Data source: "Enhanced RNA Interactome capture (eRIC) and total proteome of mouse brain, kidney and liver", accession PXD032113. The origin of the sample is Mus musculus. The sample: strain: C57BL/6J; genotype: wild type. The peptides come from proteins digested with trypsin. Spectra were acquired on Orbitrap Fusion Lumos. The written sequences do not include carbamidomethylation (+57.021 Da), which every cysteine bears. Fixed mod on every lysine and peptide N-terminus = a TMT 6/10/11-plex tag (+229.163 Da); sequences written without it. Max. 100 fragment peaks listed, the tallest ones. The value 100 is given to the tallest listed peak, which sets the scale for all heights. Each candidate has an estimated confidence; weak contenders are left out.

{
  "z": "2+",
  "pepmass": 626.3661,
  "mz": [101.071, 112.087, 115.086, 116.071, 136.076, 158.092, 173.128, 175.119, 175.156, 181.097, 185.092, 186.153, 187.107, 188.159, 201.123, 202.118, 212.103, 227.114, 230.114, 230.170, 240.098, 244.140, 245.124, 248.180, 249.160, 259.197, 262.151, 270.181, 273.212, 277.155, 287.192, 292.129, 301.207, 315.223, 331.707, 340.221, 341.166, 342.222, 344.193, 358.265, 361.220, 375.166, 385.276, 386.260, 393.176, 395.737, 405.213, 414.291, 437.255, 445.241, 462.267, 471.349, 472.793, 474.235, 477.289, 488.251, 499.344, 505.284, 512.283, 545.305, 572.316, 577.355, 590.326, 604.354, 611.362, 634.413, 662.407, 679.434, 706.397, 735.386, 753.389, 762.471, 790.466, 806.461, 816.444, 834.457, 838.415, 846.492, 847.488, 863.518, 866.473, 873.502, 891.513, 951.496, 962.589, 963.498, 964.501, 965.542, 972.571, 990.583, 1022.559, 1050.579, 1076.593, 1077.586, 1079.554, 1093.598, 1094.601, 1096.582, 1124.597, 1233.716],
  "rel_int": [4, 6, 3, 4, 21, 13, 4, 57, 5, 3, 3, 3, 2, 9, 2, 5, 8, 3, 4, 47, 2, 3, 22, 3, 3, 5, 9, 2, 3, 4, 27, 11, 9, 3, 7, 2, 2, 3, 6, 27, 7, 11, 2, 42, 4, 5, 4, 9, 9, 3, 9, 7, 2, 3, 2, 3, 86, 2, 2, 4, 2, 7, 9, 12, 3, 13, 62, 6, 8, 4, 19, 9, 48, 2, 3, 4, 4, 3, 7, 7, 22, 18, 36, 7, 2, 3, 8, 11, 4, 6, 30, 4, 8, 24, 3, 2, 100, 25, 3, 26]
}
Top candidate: GVLYQTVSR
Confidence: 0.99
Other candidates: -
Modifications: only the fixed ones | Matched intensity: 63% | Backbone bonds with an ion: 8 of 8 | Taxon: Mus musculus
Fragment assignments: 101.071 [imm. Q] | 112.087 [imm. R-NH3] | 136.076 [imm. Y] | 158.092 [y1-NH3] | 173.128 [internal-TV-CO] | 175.119 [y1] | 187.107 [internal-VS] | 201.123 [internal-TV] | 202.118 [internal-QT-CO] | 212.103 [internal-QT-H2O] | 230.114 [internal-QT] | 230.170 [cleaved tag] | 244.140 [y2-H2O] | 245.124 [y2-NH3] | 249.160 [internal-LY-CO] | 259.197 [a1] | 262.151 [y2] | 277.155 [internal-LY] | 287.192 [b1] | 292.129 [internal-YQ] | 344.193 [y3-NH3] | 358.265 [a2] | 361.220 [y3] | 375.166 [internal-YQT-H2O] | 386.260 [b2] | 393.176 [internal-YQT] | 405.213 [internal-LYQ] | 445.241 [y4-NH3] | 462.267 [y4] | 471.349 [a3] | 499.344 [b3] | 572.316 [y5-H2O] | 590.326 [y5] | 634.413 [a4] | 662.407 [b4] | 753.389 [y6] | 762.471 [a5] | 790.466 [b5] | 863.518 [a6] | 866.473 [y7] | 873.502 [b6-H2O] | 891.513 [b6] | 962.589 [a7] | 965.542 [y8] | 972.571 [b7-H2O] | 990.583 [b7]